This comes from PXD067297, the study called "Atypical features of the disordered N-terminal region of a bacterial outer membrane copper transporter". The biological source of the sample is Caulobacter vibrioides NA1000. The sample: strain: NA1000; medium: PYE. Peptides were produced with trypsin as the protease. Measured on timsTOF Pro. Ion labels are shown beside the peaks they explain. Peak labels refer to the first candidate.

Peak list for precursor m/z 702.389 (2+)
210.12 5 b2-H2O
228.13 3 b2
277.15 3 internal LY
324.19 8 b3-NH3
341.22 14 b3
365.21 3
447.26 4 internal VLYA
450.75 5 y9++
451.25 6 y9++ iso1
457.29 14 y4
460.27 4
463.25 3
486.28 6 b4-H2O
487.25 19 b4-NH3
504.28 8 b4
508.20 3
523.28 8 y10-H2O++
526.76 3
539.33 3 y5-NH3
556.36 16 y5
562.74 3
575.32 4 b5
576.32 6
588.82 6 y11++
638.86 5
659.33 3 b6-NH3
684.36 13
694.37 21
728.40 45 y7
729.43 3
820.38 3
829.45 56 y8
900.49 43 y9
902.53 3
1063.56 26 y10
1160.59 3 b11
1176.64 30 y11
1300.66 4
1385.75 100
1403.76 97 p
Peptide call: QVLYATGDVGRPK
Est. probability: 99%
Other candidates: nothing close
PTMs: none; Chemical formula: C62H102N18O19; Theoretical neutral mass: 1402.7569 Da; Intensity explained: 71%; Bonds covered: 8 of 12; Species: Caulobacter vibrioides; Precursor neutral mass: 1402.763 Da; Order taken from the database: Q1-V2, G7-D8, G10-R11, P12-K13